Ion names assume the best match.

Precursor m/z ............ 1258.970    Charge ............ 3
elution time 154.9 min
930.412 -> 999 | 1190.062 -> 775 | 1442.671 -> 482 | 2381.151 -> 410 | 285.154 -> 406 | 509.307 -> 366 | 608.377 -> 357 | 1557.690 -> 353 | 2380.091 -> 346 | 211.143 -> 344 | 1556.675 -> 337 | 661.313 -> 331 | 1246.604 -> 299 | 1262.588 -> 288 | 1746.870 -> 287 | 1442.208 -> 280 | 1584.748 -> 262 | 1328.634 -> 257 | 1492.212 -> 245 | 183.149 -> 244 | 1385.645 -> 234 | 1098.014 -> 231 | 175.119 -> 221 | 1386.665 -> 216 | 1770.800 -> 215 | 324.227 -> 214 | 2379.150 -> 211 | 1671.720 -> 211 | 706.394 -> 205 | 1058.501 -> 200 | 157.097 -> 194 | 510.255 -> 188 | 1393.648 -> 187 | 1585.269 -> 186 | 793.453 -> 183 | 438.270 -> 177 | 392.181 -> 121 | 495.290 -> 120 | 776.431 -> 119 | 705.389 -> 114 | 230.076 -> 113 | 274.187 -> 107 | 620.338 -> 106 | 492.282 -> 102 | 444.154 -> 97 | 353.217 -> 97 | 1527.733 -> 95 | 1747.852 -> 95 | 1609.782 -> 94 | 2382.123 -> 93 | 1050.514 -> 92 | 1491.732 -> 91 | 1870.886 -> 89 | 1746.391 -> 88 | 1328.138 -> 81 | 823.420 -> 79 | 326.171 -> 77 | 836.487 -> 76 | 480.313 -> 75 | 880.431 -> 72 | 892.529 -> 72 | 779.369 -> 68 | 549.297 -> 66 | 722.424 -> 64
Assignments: 157.10 (b2) | 175.12 (y1) | 183.15 (int(PL-28)) | 211.14 (int(PL)) | 274.19 (y2) | 285.15 (b3) | 324.23 (int(PLL)) | 326.17 (int(PLD)) | 392.18 (int(IDY)) | 438.27 (int(VQPL)) | 495.29 (b5) | 509.31 (int(PLLNA)) | 510.26 (int(PSPLD)) | 608.38 (b6) | 661.31 (y5) | 705.39 (b7-17) | 722.42 (b7) | 776.43 (b8-17) | 793.45 (b8) | 892.53 (b9) | 930.41 (y8) | 1058.50 (y9) | 1098.01 (y19^2) | 1190.06 (y21^2) | 1246.60 (y22^2) | 1262.59 (y11) | 1328.14 (y23^2) | 1385.65 (y24^2) | 1393.65 (y12) | 1442.21 (y25^2) | 1491.73 (y26^2) | 1556.68 (y13) | 1557.69 (y13 13C) | 1671.72 (y14) | 1770.80 (y15) | 2379.15 (y21)
Peptide candidates:
* GVQPLLNAVIDYLPSPLDVVDYMGFKPGDEEEVR, 99%
Modified residues: none; Intensity explained: 67%; Cleavages seen: 22 of 33; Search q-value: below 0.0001; Taxon: Ruegeria pomeroyi; Observed mass: 3773.888 Da; Stretches of unproven order: G1-V2, P4-L5, P14-S15, P16-V19, G24-F25, P27-D29

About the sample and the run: Species in the dataset: Alteromonas macleodii and Ruegeria pomeroyi DSS-3. Experimental condition: strain: DSS-3; material: cells; medium: glucose + acetate. The enzyme used for digestion was trypsin. Instrument: Orbitrap Fusion.